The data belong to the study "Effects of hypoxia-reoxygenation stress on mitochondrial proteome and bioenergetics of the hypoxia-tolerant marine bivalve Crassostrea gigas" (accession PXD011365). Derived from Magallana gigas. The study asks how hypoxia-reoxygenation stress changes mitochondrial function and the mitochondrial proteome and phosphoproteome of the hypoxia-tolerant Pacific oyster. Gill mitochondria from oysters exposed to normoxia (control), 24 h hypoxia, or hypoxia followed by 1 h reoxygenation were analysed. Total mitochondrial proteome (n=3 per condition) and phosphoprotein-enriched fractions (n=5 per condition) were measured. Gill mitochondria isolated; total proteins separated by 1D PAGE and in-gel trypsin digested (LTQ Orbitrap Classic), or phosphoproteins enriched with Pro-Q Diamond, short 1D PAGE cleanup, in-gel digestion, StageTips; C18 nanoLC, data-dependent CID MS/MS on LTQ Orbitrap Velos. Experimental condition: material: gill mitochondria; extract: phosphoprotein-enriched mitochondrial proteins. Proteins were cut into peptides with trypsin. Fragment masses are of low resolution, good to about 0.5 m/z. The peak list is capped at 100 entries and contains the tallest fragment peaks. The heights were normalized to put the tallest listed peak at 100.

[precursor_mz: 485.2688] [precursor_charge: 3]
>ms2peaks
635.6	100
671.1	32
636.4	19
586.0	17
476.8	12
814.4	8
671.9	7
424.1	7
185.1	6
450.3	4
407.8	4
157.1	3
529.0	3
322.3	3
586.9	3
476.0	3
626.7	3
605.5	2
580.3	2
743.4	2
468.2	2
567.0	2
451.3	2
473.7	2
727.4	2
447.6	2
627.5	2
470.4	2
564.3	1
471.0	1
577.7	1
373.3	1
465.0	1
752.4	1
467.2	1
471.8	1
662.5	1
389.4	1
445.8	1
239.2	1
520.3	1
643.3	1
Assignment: IAVNNQHLLEFR, confident
Modified residues: none | Calculated monoisotopic mass: 1452.7837 Da | Error: +0.6 ppm | Intensity explained: 67% | Bonds covered: 6 of 11 | Observed mass: 1452.785 Da | Stretches of unproven order: N5-Q6, H7-E10, F11-R12
Ion assignments: 185.1 = b(2) | 322.3 = y(2) | 407.8 = y(6) 2+ | 424.1 = y(10) 3+ | 529.0 = y(8) 2+ | 567.0 = b(10) 2+ | 586.0 = y(9) 2+ | 635.6 = y(10) 2+ | 671.1 = y(11) 2+ | 814.4 = y(6)